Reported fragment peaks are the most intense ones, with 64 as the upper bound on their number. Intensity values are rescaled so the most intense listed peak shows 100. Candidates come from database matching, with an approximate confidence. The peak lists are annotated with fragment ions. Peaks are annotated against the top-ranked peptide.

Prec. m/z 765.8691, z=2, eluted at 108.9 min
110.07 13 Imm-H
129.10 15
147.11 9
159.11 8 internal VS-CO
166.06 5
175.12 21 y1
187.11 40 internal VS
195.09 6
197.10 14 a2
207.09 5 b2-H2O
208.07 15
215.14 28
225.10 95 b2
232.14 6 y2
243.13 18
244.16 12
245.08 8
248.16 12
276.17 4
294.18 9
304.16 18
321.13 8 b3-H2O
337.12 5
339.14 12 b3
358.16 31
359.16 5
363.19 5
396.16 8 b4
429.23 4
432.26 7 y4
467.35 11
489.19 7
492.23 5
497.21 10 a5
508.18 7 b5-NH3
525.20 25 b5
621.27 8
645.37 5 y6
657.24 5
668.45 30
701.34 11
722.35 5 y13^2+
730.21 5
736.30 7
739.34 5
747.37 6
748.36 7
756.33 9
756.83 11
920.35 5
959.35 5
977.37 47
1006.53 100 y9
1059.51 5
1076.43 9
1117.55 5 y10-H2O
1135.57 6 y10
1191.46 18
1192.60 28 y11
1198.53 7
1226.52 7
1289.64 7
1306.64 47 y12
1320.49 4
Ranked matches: {"SHNGEPTYNVSIGR": "99%"}
PTMs: none; Calculated monoisotopic mass: 1529.7223 Da; Mass error: +0.9 ppm; Matched intensity: 51%; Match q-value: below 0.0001; Protein match: Profilin (pfn2a, Q6AZA1); Order taken from the database: P6-Y8, N9-V10, S11-I12

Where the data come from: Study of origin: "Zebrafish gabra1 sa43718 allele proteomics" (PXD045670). Species of origin: Danio rerio. Sample conditions: material: whole brain homogenate. Proteins were cut into peptides with trypsin. The mass spectrometer used for acquisition was Q Exactive.